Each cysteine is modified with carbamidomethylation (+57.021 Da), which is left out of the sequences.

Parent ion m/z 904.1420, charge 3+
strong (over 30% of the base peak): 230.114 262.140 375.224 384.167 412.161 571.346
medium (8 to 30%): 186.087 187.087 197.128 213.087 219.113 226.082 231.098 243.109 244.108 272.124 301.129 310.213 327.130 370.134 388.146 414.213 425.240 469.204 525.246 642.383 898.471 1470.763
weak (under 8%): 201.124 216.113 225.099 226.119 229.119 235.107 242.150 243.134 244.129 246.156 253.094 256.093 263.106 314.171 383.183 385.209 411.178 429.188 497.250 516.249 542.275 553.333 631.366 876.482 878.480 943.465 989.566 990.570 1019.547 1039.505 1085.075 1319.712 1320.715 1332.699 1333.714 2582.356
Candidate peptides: {"QGGWLMAAELIAHDIDLSFAPVLDK": "99%"}
Mods: none | Elemental formula: C124H192N30O36S | Precursor mass error: +7.6 ppm | Intensity explained: 65%
What each peak is: [(412.161, "b4-NH3"), (571.346, "y5"), (375.224, "y3"), (262.140, "y2"), (525.246, "b5-NH3"), (197.128, "PV internal"), (243.109, "b3"), (244.108, "GW internal"), (425.240, "PVLD internal"), (642.383, "y6"), (186.087, "b2"), (301.129, "GGW internal"), (226.082, "b3-NH3"), (219.113, "FA internal"), (310.213, "PVL internal"), (272.124, "AAE internal"), (414.213, "GGWL internal"), (253.094, "HD internal"), (385.209, "AAEL internal"), (1333.714, "y12 iso1"), (429.188, "b4"), (314.171, "AEL internal"), (411.178, "b4-H2O"), (243.134, "EL internal"), (1085.075, "y20++"), (1332.699, "y12"), (553.333, "y5-H2O"), (990.570, "y9 iso1"), (225.099, "b3-H2O"), (244.129, "y2-H2O"), (216.113, "GW-CO internal"), (1019.547, "y19++"), (542.275, "b5"), (1039.505, "b10-H2O"), (989.566, "y9"), (876.482, "y8"), (201.124, "LS internal"), (2582.356, "y24"), (235.107, "SF internal"), (229.119, "DI internal")]

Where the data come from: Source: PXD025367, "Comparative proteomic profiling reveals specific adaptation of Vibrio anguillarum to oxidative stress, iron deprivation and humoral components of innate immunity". Species: Vibrio anguillarum. The proteins were cleaved with trypsin. Precursors were fragmented using HCD; instrument: Q Exactive.